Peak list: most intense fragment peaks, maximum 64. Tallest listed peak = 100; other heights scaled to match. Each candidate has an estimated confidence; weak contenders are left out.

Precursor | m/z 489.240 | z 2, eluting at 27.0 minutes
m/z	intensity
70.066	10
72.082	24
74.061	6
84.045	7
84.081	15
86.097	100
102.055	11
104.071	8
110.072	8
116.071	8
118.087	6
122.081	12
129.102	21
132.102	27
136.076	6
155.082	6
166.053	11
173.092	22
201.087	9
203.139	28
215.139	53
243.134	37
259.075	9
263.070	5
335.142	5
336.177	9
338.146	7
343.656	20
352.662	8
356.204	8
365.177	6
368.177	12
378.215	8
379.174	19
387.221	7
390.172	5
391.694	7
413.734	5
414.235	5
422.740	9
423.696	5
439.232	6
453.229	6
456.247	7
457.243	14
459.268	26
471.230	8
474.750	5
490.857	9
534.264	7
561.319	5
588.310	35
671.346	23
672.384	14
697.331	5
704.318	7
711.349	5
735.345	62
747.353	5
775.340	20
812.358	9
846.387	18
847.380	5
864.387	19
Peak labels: 118.087: y1; 459.268: y4; 588.310: y5; 735.345: y6; 368.177: y6²⁺; 864.387: y7; 243.134: b2; 390.172: b3; 671.346: y6-CH4SO; 336.177: y6-CH4SO²⁺; 846.387: y7-H2O; 423.696: y7-H2O²⁺; 215.139: a2; 457.243: prec-CH4SO²⁺; 471.230: internal-EGRQ; 72.082: Imm-V; 84.045: Imm-E-H2O; 86.097: Imm-L/I; 102.055: Imm-E
Putative IDs:
1. LEM(ox)EGRQV: 0.99
Chemical formula: C39H68N12O15S; Share of listed intensity explained: 52%; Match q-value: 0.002; From protein: Integrator complex subunit 11 (INTS11, Q5TA45); Location: 370-377; Taxon: Homo sapiens; Neutral mass: 976.465 Da; Stretches of unproven order: G5-Q7

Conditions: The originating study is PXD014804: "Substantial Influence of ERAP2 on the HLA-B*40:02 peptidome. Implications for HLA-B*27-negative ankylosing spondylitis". The origin of the sample is Homo sapiens. Recorded for this sample: strain: HMy2.C1R transfected with HLA-B*40:02; material: B lymphoblastoid cells; extract: HLA class I-bound peptides (W6/32 immunoaffinity, acid elution). A protease was not used on the sample before the peptides were measured. These are HCD spectra acquired on Q Exactive.